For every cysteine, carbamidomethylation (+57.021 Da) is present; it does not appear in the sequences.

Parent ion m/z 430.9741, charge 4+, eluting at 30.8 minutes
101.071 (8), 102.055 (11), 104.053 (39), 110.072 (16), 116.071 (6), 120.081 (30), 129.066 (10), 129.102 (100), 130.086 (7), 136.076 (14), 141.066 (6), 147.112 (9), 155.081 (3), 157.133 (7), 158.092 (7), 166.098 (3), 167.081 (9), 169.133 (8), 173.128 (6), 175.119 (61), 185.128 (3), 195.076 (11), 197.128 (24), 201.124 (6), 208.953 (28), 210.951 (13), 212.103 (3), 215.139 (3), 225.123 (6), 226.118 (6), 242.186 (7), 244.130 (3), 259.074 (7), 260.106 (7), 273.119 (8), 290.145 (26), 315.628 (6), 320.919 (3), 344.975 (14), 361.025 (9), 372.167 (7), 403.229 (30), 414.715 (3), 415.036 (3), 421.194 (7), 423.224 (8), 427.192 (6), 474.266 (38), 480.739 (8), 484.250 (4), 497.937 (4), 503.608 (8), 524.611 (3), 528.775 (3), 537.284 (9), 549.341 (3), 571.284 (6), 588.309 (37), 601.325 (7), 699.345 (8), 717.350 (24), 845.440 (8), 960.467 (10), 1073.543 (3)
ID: MQM[Oxidation]LKLDKENALDR (45%); or MQM[Oxidation]LKLDKENAIDR (45%); or M[Oxidation]QMLKLDKENALDR (5%)
Fragment matches, taking the likeliest candidate: 101.07 imm. Q | 102.06 imm. E | 104.05 imm. M | 157.13 internal AL-CO | 158.09 y1-NH3 | 175.12 y1 | 185.13 internal AL | 242.19 internal LK | 244.13 internal DK | 260.11 b2 | 273.12 y2-NH3 | 290.15 y2 | 403.23 y3 | 414.72 y7-NH3(2+) | 423.22 y7(2+) | 474.27 y4 | 480.74 y8(2+) | 528.78 y9-NH3(2+) | 537.28 y9(2+) | 571.28 y5-NH3 | 588.31 y5 | 601.33 y10(2+) | 699.35 y6-H2O | 717.35 y6 | 845.44 y7 | 960.47 y8 | 1073.54 y9

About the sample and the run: Sample source (organism): Homo sapiens. Recorded for this sample: material: primary fibroblasts; treatment: untreated control; extract: nuclear protein fraction; method: LC-MS/MS Q Exactive, data-dependent, label-free. Proteins were proteolysed with trypsin. Fragmentation was done with HCD.